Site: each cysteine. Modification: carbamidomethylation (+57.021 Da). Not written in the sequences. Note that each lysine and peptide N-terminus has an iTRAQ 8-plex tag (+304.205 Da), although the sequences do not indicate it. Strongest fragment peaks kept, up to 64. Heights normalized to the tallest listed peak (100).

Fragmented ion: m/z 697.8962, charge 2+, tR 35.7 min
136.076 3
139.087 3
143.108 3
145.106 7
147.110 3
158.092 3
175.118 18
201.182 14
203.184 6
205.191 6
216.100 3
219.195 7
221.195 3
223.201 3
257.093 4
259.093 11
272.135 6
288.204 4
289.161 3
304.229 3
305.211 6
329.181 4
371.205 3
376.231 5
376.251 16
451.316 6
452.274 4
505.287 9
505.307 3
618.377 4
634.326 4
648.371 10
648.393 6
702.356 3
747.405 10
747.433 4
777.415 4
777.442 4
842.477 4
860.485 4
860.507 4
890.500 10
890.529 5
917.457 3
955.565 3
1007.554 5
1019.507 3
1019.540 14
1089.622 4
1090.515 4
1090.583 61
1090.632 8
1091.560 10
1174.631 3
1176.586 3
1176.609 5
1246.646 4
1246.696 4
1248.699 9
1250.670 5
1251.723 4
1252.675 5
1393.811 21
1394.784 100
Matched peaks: {"175.118": "y1 +R", "289.161": "y2 +N", "648.393": "y5 +LFV", "777.415": "y6 +E", "890.500": "y7 +I", "1019.540": "y8 +E", "376.251": "b1 +A", "505.287": "b2 +E", "618.377": "b3 +I", "747.433": "b4 +E", "860.507": "b5 +L", "1007.554": "b6 +F", "158.092": "y1-NH3", "272.135": "y2-NH3", "371.205": "y3-NH3", "842.477": "b5-H2O", "1394.784": "precursor", "305.211": "cleaved tag"}
Rank 1: AEIELFVNR
P(correct): 99%
Share of listed intensity explained: 42%
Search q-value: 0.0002
Species: Felis catus

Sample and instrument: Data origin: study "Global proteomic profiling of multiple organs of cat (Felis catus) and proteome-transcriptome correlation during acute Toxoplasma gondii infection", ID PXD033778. Biological source: Felis catus. The enzyme used for digestion was trypsin. The instrument used was TripleTOF 5600.